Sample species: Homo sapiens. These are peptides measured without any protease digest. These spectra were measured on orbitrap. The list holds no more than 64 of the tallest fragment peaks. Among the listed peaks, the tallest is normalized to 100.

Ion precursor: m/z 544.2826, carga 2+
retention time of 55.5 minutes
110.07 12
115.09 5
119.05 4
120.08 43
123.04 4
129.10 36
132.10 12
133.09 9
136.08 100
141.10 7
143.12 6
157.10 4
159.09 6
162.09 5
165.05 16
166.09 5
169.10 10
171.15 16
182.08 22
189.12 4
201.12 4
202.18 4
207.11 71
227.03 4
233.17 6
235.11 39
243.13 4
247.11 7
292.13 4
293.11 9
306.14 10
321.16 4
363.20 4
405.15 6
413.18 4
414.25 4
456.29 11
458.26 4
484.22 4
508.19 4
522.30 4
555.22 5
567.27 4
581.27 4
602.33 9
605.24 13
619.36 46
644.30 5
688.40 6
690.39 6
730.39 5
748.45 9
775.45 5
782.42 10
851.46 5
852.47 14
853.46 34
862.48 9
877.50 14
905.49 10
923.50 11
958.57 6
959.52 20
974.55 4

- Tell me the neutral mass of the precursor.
  Result 1086.551 Da; calc: (m/z − 1.00728) × 2.

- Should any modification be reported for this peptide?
  No modifications to list.

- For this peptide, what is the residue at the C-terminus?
  Residue: tyrosine (Y).

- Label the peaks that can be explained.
  136.08 (imm. Y), 207.11 (a2), 619.36 (y5), 120.08 (imm. F), 235.11 (b2), 853.46 (y7), 182.08 (y1), 306.14 (b3), 782.42 (y6), 169.10 (PA internal), 602.33 (y5-NH3), 141.10 (PA-CO internal), 522.30 (y4), 321.16 (y2-NH3)

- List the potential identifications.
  {"SFAYPAIRY": "very strong, 99%"}

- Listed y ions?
  y1, y4, y5, y6 and y7.